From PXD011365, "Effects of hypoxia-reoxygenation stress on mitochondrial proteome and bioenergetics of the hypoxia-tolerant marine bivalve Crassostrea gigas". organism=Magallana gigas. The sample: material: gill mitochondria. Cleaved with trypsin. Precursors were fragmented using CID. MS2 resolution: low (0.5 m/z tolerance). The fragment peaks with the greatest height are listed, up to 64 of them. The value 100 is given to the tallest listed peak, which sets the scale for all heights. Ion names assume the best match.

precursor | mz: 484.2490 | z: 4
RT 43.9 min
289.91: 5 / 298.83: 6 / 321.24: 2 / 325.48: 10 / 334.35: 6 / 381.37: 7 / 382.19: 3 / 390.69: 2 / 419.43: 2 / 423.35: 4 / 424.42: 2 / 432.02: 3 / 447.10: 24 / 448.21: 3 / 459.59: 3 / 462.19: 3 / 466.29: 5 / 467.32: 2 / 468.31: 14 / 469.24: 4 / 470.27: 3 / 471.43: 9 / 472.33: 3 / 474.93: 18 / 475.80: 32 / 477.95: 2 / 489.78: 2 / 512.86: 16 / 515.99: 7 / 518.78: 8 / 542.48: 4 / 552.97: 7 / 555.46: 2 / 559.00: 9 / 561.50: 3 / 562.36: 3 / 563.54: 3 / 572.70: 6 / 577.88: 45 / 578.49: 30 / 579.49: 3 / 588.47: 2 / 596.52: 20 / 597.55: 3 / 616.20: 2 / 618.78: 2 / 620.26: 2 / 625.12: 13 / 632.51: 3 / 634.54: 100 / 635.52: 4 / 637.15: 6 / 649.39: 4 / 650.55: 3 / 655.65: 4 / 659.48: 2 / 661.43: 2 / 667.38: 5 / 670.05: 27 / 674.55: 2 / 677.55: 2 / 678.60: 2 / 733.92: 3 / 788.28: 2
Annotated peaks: 381.37 -> y3+, 468.31 -> y4+, 596.52 -> y5+, 667.38 -> y6+, 475.80 -> y9++, 577.88 -> b10++, 634.54 -> b11++, 670.05 -> b12++, 447.10 -> b12+++, 469.24 -> y4+ isotope, 597.55 -> y5+ isotope
Best hit: RFIEDGHEVALAQSYAK
P(correct): 99%
Formula: C86H132N24O27; Calculated monoisotopic mass: 1932.9694 Da; Precursor mass error: -1.3 ppm; Explained intensity: 53%; Neutral mass: 1932.967 Da; Order taken from the database: R1-E8, V9-A10, Y15-K17